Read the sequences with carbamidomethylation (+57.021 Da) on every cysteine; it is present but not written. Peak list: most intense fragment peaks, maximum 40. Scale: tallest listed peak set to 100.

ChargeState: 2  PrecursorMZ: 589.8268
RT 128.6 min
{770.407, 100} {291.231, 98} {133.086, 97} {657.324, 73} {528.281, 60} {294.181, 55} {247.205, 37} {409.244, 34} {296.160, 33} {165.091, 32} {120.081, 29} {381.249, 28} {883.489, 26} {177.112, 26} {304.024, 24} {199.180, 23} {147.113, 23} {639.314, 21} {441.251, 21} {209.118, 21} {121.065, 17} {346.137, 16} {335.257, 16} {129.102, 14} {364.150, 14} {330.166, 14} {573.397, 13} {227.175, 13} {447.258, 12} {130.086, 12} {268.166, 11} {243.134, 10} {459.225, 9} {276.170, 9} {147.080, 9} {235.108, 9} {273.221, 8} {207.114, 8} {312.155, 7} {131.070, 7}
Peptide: (pyro)-QALLLESFFK
Confidence: 99%
Mods: cyclisation to pyroglutamate on the N-terminus
Formula: C58H87N11O15
Error: +0.6 ppm
Share of listed intensity explained: 61%
Cleavages seen: 7 of 9
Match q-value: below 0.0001
Neutral mass: 1177.639 Da
Order taken from the database: Q1-L3
What each peak is:
120.081  immonium F
129.102  y1-H2O
130.086  y1-NH3
147.113  y1
199.180  int LL-CO
207.114  int SF-CO
227.175  int LL
235.108  int SF
243.134  int LE
268.166  a3
276.170  y2-H2O
294.181  y2
296.160  b3
312.155  int LES-H2O
330.166  int LES
346.137  int ESF-H2O
364.150  int ESF
381.249  a4
409.244  b4
441.251  y3
528.281  y4
639.314  y5-H2O
657.324  y5
770.407  y6
883.489  y7

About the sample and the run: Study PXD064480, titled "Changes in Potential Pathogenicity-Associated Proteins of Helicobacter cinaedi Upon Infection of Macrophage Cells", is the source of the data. The biological material was derived from Helicobacter cinaedi CCUG 18818 = ATCC BAA-847. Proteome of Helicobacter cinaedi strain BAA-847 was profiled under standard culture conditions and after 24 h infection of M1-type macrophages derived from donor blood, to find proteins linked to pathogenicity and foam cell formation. Proteins were proteolysed with trypsin. Instrument of acquisition: Q Exactive HF.